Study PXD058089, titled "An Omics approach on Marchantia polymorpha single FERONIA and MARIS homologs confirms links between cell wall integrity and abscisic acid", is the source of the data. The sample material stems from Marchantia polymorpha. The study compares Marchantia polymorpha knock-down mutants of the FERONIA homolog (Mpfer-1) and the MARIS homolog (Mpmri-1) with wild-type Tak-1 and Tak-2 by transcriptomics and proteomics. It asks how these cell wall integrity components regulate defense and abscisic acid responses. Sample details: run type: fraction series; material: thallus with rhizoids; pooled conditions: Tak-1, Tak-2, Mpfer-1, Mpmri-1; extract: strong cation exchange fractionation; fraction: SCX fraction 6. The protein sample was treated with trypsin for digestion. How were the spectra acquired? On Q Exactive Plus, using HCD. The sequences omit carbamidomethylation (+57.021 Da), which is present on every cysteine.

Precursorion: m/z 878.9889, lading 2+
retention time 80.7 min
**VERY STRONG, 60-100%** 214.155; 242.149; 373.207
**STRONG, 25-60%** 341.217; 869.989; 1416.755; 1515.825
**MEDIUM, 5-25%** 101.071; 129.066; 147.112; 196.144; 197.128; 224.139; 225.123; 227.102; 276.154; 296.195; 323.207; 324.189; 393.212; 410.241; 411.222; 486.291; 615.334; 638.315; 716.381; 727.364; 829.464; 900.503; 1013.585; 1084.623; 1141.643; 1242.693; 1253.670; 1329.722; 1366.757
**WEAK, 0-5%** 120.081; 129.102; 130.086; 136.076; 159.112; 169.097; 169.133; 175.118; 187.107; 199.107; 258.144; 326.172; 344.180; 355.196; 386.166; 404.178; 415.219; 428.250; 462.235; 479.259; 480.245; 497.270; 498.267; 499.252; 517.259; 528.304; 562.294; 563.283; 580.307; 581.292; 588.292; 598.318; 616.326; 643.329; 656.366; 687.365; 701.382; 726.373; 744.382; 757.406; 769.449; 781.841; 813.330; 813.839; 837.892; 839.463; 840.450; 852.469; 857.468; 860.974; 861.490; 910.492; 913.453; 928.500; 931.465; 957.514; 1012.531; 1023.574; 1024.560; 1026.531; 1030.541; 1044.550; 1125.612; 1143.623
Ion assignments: 101.071 [a1], 129.066 [int(GA)], 129.102 [y1-H2O], 130.086 [y1-NH3], 147.112 [y1], 159.112 [int(VS-CO)], 169.097 [int(VS-H2O)], 187.107 [int(VS)], 199.107 [int(PE-CO)], 214.155 [a2], 224.139 [b2-H2O], 225.123 [b2-NH3], 227.102 [int(PE)], 242.149 [b2], 258.144 [y2-H2O], 276.154 [y2], 323.207 [b3-H2O], 324.189 [b3-NH3], 326.172 [int(LTE-H2O)], 341.217 [b3], 344.180 [int(LTE)], 355.196 [y3-H2O], 373.207 [y3], 410.241 [b4-H2O], 411.222 [b4-NH3], 415.219 [int(ALTE)], 428.250 [b4], 486.291 [y4], 497.270 [b5-H2O], 598.318 [b6-H2O], 615.334 [y5], 616.326 [b6], 656.366 [y13-H2O²⁺], 716.381 [y6], 726.373 [b8-H2O], 727.364 [b8-NH3], 744.382 [b8], 829.464 [y7], 839.463 [b9-H2O], 840.450 [b9-NH3], 857.468 [b9], 869.989 [precursor-H2O²⁺], 900.503 [y8], 910.492 [b10-H2O], 928.500 [b10], 1013.585 [y9], 1023.574 [b11-H2O], 1024.560 [b11-NH3], 1084.623 [y10], 1125.612 [b12-NH3], 1141.643 [y11], 1242.693 [y12], 1253.670 [b13-H2O], 1329.722 [y13], 1366.757 [b14-H2O], 1416.755 [y14], 1515.825 [y15]
Peptide: QIVSSTGALALTEIPEK - confident, 99%
Modifications: none; Calculated mass: 1755.9618 Da; Error: +0.8 ppm; Share of listed intensity explained: 81%; Bond coverage: 15 of 16; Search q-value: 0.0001; From protein: Dihydrolipoyl dehydrogenase (AXG93_2015s1160, A0A176W2X0); Location: 212-228; Order not fixed by the main ion series: Q1-I2